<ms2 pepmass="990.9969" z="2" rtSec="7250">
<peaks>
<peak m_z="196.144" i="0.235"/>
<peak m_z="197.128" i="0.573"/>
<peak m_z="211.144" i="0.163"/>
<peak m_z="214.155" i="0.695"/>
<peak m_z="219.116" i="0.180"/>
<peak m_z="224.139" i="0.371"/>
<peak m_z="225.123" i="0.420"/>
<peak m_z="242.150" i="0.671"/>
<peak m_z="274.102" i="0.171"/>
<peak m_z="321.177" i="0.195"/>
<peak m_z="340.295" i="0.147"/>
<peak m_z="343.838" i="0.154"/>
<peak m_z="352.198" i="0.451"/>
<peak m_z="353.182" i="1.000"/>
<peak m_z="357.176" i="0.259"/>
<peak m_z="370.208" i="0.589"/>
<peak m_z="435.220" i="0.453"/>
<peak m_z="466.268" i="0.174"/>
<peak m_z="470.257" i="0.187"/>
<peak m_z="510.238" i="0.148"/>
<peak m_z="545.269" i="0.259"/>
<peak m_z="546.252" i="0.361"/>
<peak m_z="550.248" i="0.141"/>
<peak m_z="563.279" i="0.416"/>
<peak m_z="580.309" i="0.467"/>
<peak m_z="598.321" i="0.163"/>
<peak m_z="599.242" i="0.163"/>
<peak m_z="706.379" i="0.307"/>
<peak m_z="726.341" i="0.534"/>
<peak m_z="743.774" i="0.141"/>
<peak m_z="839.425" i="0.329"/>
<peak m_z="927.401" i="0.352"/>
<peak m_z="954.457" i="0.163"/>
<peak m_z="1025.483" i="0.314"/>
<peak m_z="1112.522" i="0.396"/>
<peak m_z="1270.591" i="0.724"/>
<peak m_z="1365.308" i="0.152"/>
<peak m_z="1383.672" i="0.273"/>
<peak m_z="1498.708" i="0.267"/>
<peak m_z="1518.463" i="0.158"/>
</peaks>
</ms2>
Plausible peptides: {"QLQLDIGTSADLYQNSSK": 0.99}
Molecular formula: C84H137N23O32
Precursor mass error: -0.4 ppm
Intensity explained: 77%
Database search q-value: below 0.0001
Taxon: Chlorobaculum tepidum
Neutral mass: 1979.979 Da
Stretches of unproven order: Q1-L2, G7-T8, S16-K18
Ion assignments: 214.155 (a2); 224.139 (b2-H2O); 225.123 (b2-NH3); 242.150 (b2); 274.102 (internal SAD); 321.177 (y3); 352.198 (b3-H2O); 353.182 (b3-NH3); 357.176 (internal QLD); 370.208 (b3); 435.220 (y4); 466.268 (b4-NH3); 470.257 (internal LQLD); 545.269 (y5-H2O); 546.252 (y5-NH3); 563.279 (y5); 580.309 (b5-H2O); 598.321 (b5); 726.341 (y6); 839.425 (y7); 954.457 (y8); 1025.483 (y9); 1112.522 (y10); 1270.591 (y12); 1383.672 (y13); 1498.708 (y14)

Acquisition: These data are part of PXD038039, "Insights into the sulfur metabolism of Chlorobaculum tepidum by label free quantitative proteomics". The analysed material came from Chlorobaculum tepidum TLS. Experimental condition: material: whole cell lysate; time: 20 hours post incubation. Digestion protease: trypsin. Spectra were acquired by HCD fragmentation.